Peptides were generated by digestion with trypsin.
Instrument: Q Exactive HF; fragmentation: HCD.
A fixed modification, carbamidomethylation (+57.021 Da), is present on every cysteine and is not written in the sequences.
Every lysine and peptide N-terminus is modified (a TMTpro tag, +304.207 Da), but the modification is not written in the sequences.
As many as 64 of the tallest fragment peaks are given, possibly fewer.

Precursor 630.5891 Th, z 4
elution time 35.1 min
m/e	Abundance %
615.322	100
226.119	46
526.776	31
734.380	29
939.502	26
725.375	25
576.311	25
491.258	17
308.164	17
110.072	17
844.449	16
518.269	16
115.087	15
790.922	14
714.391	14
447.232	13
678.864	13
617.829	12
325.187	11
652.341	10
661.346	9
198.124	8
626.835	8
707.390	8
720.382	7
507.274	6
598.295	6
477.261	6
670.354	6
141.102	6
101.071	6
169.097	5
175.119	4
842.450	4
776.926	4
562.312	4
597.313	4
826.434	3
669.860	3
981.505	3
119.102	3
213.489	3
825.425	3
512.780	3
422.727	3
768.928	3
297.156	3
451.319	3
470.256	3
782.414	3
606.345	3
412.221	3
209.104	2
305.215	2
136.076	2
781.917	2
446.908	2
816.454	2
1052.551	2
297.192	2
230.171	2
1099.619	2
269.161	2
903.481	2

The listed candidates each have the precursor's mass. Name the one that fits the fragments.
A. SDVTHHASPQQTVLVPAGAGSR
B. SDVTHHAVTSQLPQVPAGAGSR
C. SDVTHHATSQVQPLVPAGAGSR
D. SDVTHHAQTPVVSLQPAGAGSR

B
Matched b and y ions per candidate: 18 for A, 25 for B, 18 for C and 16 for D.

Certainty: 99%
Interpreted peaks:
175.119 y1
447.232 y5
518.269 y6
615.322 y7
308.164 y7^2
714.391 y8
842.450 y9
939.502 y10
470.256 y10^2
507.274 b2
606.345 b3
707.390 b4
844.449 b5
422.727 b5^2
981.505 b6
491.258 b6^2
1052.551 b7
526.776 b7^2
576.311 b8^2
626.835 b9^2
670.354 b10^2
734.380 b11^2
790.922 b12^2
903.481 b14^2
782.414 b21^3
597.313 y7-H2O
598.295 y7-NH3
825.425 y9-NH3
826.434 b5-H2O
617.829 b9-H2O^2
661.346 b10-H2O^2
725.375 b11-H2O^2
781.917 b12-H2O^2
816.454 a5
141.102 internal-PA-CO
169.097 internal-PA
198.124 internal-PQ-CO
209.104 internal-HA
226.119 internal-PQ
297.156 internal-PAGA
325.187 internal-PQV
101.071 imm Q
110.072 imm H
305.215 intact tag